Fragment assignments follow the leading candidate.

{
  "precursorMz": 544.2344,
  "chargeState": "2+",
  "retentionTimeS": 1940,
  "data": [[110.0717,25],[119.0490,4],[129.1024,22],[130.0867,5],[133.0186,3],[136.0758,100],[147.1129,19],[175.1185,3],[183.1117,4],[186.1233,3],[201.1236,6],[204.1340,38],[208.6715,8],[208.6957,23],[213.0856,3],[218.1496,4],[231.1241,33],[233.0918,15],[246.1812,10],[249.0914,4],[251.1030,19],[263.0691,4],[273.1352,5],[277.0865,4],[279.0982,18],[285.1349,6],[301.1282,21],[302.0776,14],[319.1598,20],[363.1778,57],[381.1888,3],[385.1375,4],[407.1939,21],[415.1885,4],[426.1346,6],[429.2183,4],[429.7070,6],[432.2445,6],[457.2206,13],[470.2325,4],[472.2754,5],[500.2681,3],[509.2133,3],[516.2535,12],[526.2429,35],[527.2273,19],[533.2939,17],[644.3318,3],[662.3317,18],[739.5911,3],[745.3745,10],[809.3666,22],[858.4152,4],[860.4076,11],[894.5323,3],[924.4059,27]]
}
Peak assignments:
y1	147.1129
y2	204.1340
y3	319.1598
y4	432.2445
y5	533.2939
y6	662.3317
y7	809.3666
y8	924.4059
b2	279.0982
b3	426.1346
y1-H2O	129.1024
y1-NH3	130.0867
y2-H2O	186.1233
y6-H2O	644.3318
y7-CH4SO	745.3745
a2	251.1030
internal-M(ox)E-CO	249.0914
internal-DM(ox)	263.0691
internal-M(ox)E	277.0865
immonium Y	136.0758
Best hit: YDM(ox)ETIDGK [confident]
Mods: oxidation on M3
Chemical formula: C45H70N10O19S
Bonds covered: 8 of 8
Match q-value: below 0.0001

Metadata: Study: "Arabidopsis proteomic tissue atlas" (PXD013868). The material is from Arabidopsis thaliana. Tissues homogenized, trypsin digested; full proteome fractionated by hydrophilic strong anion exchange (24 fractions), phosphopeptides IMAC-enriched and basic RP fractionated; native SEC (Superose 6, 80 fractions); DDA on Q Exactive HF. Protein digestion was performed with trypsin. Instrument: Q Exactive HF (fragmentation by HCD).